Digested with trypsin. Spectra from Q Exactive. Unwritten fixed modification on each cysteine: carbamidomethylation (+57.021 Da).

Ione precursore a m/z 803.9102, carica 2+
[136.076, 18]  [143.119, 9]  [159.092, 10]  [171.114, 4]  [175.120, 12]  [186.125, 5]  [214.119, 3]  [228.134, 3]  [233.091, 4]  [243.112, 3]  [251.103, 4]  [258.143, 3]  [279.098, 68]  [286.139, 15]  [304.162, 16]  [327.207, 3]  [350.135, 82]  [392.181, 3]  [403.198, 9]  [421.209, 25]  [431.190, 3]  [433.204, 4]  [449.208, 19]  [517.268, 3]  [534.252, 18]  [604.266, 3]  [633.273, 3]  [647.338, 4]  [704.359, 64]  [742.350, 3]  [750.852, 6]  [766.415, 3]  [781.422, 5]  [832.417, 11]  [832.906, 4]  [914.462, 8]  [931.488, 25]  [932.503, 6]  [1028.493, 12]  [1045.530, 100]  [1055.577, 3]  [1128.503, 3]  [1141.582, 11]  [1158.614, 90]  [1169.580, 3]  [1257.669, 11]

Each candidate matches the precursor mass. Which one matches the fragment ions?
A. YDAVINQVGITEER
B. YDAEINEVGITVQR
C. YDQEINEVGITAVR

Final answer: A, YDAVINQVGITEER.

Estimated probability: 0.99
Interpreted peaks: immonium Y 136.076 | int AV-28 143.119 | int AV 171.114 | y1 175.120 | int IN 228.134 | int NQ 243.112 | a2 251.103 | b2 279.098 | int DAV 286.139 | y2 304.162 | b3 350.135 | a4 421.209 | b4-18 431.190 | y3 433.204 | b4 449.208 | y4 534.252 | y5 647.338 | y6 704.359 | y8-17 914.462 | y8 931.488 | y9-17 1028.493 | y9 1045.530 | y10-17 1141.582 | y10 1158.614